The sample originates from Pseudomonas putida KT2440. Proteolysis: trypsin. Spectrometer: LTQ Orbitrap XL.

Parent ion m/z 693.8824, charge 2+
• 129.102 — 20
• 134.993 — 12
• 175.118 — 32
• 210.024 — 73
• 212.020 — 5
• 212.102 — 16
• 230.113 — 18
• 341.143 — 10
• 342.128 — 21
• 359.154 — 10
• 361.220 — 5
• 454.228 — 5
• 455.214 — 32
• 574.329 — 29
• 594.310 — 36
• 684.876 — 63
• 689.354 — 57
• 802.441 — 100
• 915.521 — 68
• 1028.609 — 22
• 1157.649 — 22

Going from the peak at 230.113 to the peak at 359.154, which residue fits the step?
Measured gap 129.041 versus residue mass 129.043: a match to glutamate (E).

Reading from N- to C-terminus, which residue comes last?
R (arginine).

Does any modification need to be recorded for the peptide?
Modifications to report: none.

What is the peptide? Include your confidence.
QTELLLDNVSVR, very high

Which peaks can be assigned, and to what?
175.118 is y_1, 212.102 is b_2-H2O, 230.113 is b_2, 341.143 is b_3-H2O, 342.128 is b_3-NH3, 359.154 is b_3, 361.220 is y_3, 454.228 is b_4-H2O, 455.214 is b_4-NH3, 574.329 is y_5, 684.876 is p-H2O 2+, 689.354 is y_6, 802.441 is y_7, 915.521 is y_8, 1028.609 is y_9, 1157.649 is y_10

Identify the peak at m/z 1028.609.
For m/z 1028.609, the assignment is y_9: the last 9 residues (LLLDNVSVR), charge 1+.

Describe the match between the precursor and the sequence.
The calculated value is m/z 693.8830, and the resulting error is -0.9 ppm.

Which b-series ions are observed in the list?
b2 and b3.